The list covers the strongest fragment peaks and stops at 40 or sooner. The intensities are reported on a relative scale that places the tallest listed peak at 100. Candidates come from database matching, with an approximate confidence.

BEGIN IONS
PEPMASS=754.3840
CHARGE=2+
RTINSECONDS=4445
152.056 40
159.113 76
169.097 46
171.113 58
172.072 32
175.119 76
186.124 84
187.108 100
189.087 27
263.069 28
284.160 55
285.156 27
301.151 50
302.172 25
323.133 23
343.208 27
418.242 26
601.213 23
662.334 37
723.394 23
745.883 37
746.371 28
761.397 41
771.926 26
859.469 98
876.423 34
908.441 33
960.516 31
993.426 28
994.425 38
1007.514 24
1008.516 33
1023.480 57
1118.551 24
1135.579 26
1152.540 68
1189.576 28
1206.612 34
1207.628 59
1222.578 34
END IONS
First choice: GIGKEFDVSMTPAR (99%)
Modified residues: none
Chemical formula: C65H106N18O21S
Calculated mass: 1506.7501 Da
Error: +2.2 ppm
Share of listed intensity explained: 21%
Cleavages seen: 7 of 13
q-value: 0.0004
From protein: Transcriptional regulator, GntR family (SPO3621, Q5LME2)
Precursor neutral mass: 1506.753 Da
Stretches of unproven order: G1-I2, G3-K4, E5-F6, S9-T11, P12-A13
Matched peaks: b2 at 171.113, y1 at 175.119, y3 at 343.208, y6 at 662.334, y7 at 761.397, y8 at 876.423, y10 at 1152.540

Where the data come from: Organisms in this study: Alteromonas macleodii and Ruegeria pomeroyi DSS-3. Sample details: strain: DSS-3; material: cells; medium: glucose + acetate. The digesting enzyme was trypsin. MS/MS acquired on Orbitrap Fusion.